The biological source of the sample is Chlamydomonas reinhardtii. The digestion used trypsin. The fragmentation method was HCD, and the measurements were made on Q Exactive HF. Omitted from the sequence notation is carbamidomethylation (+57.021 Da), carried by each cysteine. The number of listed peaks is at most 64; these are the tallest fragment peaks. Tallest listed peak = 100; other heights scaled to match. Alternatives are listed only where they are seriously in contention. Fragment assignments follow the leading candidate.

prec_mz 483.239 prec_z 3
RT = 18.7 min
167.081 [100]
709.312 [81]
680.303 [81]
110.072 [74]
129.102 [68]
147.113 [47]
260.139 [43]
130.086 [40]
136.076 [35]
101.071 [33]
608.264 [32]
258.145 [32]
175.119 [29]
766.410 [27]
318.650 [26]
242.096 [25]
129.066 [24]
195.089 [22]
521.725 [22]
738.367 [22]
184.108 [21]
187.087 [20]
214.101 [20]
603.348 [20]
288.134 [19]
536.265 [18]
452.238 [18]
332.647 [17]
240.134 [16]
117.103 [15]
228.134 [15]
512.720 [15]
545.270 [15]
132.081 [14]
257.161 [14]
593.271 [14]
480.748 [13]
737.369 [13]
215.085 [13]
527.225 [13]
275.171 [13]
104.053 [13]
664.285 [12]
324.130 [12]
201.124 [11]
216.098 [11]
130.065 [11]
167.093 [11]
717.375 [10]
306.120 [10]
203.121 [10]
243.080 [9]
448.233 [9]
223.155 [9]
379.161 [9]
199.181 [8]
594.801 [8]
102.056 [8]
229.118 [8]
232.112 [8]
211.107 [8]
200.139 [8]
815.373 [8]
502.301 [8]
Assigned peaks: 147.113 y1; 275.171 y2; 502.301 y4; 603.348 y5; 766.410 y6; 452.238 y7(2+); 480.748 y8(2+); 545.270 y9(2+); 594.801 y10(2+); 129.102 y1-18; 130.086 y1-17; 257.161 y2-18; 258.145 y2-17; 536.265 y9-18(2+); 242.096 b2-18; 243.080 b2-17; 527.225 b5-18; 664.285 b6-18; 332.647 b6-18(2+); 521.725 b9-18(2+); 101.071 a1; 232.112 a2; 306.120 int EGH-18; 324.130 int EGH; 379.161 int YTN; 102.056 imm(E); 104.053 imm(M); 110.072 imm(H); 136.076 imm(Y)
Sequences that fit:
* QMVEGHYTNLQK (0.99)
Modifications: none; Formula: C62H98N18O20S; Calculated monoisotopic mass: 1446.6925 Da; Explained intensity: 45%; Backbone bonds with an ion: 9 of 11; Observed mass: 1446.695 Da